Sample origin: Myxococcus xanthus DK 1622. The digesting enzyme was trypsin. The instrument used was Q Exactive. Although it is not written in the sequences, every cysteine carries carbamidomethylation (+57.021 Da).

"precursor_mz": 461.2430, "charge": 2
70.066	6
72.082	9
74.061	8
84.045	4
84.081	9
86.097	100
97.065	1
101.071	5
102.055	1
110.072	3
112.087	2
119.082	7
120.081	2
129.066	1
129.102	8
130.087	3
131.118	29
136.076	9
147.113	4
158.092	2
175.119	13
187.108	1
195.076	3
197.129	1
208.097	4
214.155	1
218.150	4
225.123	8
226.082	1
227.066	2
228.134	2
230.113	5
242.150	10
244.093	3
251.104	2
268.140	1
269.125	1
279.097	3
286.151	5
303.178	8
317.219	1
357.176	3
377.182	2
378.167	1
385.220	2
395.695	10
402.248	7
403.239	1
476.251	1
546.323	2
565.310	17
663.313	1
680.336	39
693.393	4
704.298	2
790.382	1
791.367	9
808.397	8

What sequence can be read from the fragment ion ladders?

Precursor m/z 461.2430, charge 2+, neutral mass 920.471 Da.

y-ion series, C-terminus onward, starting at 19.018 (water plus a proton):
y1 175.119: +156.101 = R
y2 303.178: +128.059 = Q
y3 402.248: +99.070 = V
y4 565.310: +163.062 = Y
y5 680.336: +115.026 = D
y6 808.397: +128.061 = Q
End of the y ladder to MH+: 113.08 = L/I

b-ion series, N-terminus onward, starting at 1.007 (a proton):
b2 242.150: +241.143 = maybe L/I + Q; order not shown
b3 357.176: +115.026 = D

The peptide LQDYVQR is the match, with a theoretical mass of 920.472 Da. The mass differences alone cannot distinguish L from I.

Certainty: very high
Assignments:
- 86.097: L/I immonium
- 680.336: y5+
- 565.310: y4+
- 175.119: y1+
- 242.150: b2+
- 395.695: y6-H2O++
- 72.082: V immonium
- 791.367: y6-NH3+
- 136.076: Y immonium
- 303.178: y2+
- 808.397: y6+
- 225.123: b2-NH3+
- 402.248: y3+
- 286.151: y2-NH3+
- 101.071: Q immonium
- 84.045: Q-NH3 immonium
- 244.093: internal-QD
- 279.097: internal-DY
- 357.176: b3+
- 228.134: internal-VQ
- 158.092: y1-NH3+
- 112.087: R-NH3 immonium
- 385.220: y3-NH3+
- 251.104: internal-DY-CO
- 378.167: internal-DYV
- 663.313: y5-NH3+
- 214.155: a2+
- 790.382: y6-H2O+